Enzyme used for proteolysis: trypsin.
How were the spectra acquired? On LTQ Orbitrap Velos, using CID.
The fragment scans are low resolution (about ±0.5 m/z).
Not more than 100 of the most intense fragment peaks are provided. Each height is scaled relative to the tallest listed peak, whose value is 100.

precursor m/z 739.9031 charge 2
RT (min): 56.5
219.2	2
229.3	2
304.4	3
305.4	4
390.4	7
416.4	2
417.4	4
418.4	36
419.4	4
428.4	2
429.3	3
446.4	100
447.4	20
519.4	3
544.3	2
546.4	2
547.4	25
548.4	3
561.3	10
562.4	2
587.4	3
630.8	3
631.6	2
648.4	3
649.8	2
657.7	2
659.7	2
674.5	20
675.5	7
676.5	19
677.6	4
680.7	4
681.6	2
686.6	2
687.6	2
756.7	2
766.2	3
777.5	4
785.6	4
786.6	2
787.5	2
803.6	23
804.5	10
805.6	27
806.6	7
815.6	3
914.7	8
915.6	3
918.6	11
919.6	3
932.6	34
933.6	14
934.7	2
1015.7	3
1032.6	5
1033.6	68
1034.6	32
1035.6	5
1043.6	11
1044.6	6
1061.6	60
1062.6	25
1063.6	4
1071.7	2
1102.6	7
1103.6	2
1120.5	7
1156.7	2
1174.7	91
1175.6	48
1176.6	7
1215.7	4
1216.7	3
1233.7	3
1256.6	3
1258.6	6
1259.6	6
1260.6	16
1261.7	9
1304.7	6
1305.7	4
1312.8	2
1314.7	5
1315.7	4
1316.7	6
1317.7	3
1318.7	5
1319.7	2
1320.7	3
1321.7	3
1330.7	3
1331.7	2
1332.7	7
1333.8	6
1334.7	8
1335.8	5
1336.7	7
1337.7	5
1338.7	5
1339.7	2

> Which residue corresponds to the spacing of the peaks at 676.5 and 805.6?
With a residue mass of 129.0, glutamate (E) matches the gap of 129.1.

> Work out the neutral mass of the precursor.
1477.792 Da, calculated as (m/z − 1.00728) × 2.

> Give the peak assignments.
446.4 -> y4, 561.3 -> y5, 674.5 -> y6, 803.6 -> y7, 932.6 -> y8, 1061.6 -> y9, 418.4 -> b1, 547.4 -> b2, 676.5 -> b3, 805.6 -> b4, 918.6 -> b5, 1033.6 -> b6, 1233.7 -> b8, 229.3 -> y2-NH3, 428.4 -> y4-H2O, 429.3 -> y4-NH3, 785.6 -> y7-H2O, 1043.6 -> y9-H2O, 1102.6 -> b7-H2O, 1215.7 -> b8-H2O, 390.4 -> a1, 519.4 -> a2, 648.4 -> a3, 777.5 -> a4, 419.4 -> b1 isotope, 447.4 -> y4 isotope, 548.4 -> b2 isotope, 562.4 -> y5 isotope, 675.5 -> y6 isotope, 677.6 -> b3 isotope, 786.6 -> y7-H2O isotope, 804.5 -> y7 isotope, 806.6 -> b4 isotope, 919.6 -> b5 isotope, 933.6 -> y8 isotope, 1034.6 -> b6 isotope, 1062.6 -> y9 isotope, 1103.6 -> b7-H2O isotope, 1216.7 -> b8-H2O isotope

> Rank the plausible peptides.
[iTRAQ8plex]-LEEEIDSLAR
Estimated confidence: firm

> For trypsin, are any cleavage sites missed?
Count: 0.

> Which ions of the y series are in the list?
y4, y5, y6, y7, y8 and y9.

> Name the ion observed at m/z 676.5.
The peak at m/z 676.5 is b3: the first 3 residues (LEE), charge 1+.